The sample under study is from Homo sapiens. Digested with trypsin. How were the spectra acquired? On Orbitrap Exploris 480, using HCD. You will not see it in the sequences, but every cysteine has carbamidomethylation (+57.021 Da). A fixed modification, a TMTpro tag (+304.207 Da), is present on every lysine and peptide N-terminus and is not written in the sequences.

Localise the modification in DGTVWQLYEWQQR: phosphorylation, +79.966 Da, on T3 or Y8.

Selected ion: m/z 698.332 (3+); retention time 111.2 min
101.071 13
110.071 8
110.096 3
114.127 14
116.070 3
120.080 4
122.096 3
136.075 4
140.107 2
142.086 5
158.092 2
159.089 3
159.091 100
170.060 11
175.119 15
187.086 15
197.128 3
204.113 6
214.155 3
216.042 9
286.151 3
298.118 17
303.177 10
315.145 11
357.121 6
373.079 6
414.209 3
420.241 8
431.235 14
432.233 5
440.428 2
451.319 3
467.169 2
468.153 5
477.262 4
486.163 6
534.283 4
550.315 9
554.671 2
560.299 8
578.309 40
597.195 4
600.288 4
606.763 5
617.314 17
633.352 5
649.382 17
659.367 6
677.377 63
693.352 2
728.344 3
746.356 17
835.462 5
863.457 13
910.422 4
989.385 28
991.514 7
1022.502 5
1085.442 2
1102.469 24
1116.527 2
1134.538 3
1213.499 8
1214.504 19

When tested against b(3)+ at 578.309, b(4)+ at 677.377 and y(6)+ at 989.385, the placement at Y8 holds and the placement at T3 does not. So it is Y8: DGTVWQLY(+79.97)EWQQR.

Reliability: 0.99
Interpreted peaks:
  159.091 imm W
  677.377 b(4)+
  578.309 b(3)+
  989.385 y(6)+
  1102.469 y(7)+
  746.356 y(5)+
  649.382 a(4)+
  617.314 y(4)+
  175.119 y(1)+
  431.235 y(3)+
  863.457 b(5)+
  101.071 imm Q
  315.145 internal WQ
  303.177 y(2)+
  216.042 imm Y(ph)
  550.315 a(3)+
  420.241 b(1)+
  560.299 b(3)-H2O+
  1213.499 y(8)-NH3+
  991.514 b(6)+
  659.367 b(4)-H2O+
  373.079 internal Y(+79.97)E
  357.121 internal LY(+79.97)
  486.163 internal LY(+79.97)E
  835.462 a(5)+
  468.153 internal LY(+79.97)E-H2O
  606.763 y(8)-H2O++
  477.262 b(2)+
  136.075 imm Y
  600.288 y(4)-NH3+
  286.151 y(2)-NH3+
  728.344 y(5)-H2O+
  414.209 y(3)-NH3+
  1085.442 y(7)-NH3+
  158.092 y(1)-NH3+